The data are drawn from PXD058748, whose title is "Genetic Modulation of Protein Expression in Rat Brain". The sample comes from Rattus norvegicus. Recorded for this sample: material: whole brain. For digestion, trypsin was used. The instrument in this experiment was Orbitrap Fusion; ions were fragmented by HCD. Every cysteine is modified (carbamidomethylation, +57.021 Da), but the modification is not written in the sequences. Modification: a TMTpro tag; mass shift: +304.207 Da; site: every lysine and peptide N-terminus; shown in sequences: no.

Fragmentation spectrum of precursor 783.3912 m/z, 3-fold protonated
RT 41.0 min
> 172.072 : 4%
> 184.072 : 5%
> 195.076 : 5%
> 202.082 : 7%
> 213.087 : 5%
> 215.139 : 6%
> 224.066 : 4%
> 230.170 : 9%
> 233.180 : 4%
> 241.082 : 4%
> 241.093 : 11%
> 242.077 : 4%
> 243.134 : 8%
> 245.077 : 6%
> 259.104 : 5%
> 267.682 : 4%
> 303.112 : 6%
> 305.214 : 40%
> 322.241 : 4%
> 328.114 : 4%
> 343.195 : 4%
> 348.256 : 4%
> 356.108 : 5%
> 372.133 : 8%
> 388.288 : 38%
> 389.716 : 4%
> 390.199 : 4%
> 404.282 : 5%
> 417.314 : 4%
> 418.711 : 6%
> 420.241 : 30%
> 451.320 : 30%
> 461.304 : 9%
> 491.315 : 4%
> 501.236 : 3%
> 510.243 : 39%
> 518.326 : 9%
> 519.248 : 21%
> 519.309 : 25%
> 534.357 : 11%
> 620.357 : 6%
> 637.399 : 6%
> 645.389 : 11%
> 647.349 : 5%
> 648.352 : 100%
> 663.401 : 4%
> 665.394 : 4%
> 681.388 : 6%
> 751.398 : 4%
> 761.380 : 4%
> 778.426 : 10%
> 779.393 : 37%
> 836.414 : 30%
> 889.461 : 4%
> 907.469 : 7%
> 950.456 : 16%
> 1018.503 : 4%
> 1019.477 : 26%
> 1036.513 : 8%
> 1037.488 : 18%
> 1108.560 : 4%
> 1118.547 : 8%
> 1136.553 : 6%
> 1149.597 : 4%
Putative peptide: DVEMGNSVIEENEM(ox)K
Confidence: firm, 99%
Modified residues: oxidation on M14 | Calculated mass: 2347.1533 Da | Share of listed intensity explained: 61% | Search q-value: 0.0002 | Source protein: Excitatory amino acid transporter 1 (Slc1a3, P24942) | Protein positions: 506-520 | Residues whose order the peaks leave open: I9-M14
Fragment matches:
internal GN	172.072
internal NS-H2O	184.072
internal NS	202.082
internal IE-CO	215.139
internal GNS-H2O	241.093
internal IE	243.134
internal GNS	259.104
internal MGN	303.112
cleaved tag	305.214
b1	420.241
y1	451.320
a2	491.315
b2	519.309
y2-CH4SO	534.357
a3	620.357
b3	648.352
y3-CH4SO	663.401
a4	751.398
b4-H2O	761.380
b4	779.393
b5	836.414
b6	950.456
b7-H2O	1019.477
b7	1037.488
a8	1108.560
b8-H2O	1118.547
b8	1136.553